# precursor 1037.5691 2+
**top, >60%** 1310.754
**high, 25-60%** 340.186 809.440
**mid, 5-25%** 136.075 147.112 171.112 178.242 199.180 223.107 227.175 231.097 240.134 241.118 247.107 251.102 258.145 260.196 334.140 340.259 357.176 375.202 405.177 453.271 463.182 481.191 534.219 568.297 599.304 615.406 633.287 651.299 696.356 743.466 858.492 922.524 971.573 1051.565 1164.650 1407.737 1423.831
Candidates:
* VASYTEIPE(me)VIDQLLEIK, probability 0.85
PTMs: methylation on E9
Calculated mass: 2073.1245 Da
Measured neutral mass: 2073.124 Da
Order taken from the database: V1-A2, Y4-E6, P8-V10, L14-E16
Matched peaks:
136.08: Y immonium
147.11: y(1)
171.11: b(2)
240.13: b(3)-H2O
258.15: b(3)
260.20: y(2)
340.19: EIP internal
357.18: IDQ internal
453.27: IPE(me)V internal
481.19: SYTE internal
568.30: PE(me)VID internal
615.41: y(5)
633.29: b(6)-H2O
651.30: b(6)
696.36: PE(me)VIDQ internal
743.47: y(6)
858.49: y(7)
971.57: y(8)
1310.75: y(11)
1423.83: y(12)

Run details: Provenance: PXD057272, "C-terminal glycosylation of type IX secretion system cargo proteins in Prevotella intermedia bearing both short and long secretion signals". The material is from Prevotella intermedia ATCC 25611 = DSM 20706. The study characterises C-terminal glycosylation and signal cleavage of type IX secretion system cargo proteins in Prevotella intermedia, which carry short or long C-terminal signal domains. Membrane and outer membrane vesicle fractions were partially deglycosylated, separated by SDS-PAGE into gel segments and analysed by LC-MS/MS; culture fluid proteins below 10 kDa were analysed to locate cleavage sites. Sample details: strain: ATCC 25611; medium: brain-heart infusion and tryptic soy broth with hemin, vitamin K and cysteine; time: 24 h growth. Peptides were produced with trypsin as the protease. The measurements were made on Orbitrap Fusion Lumos.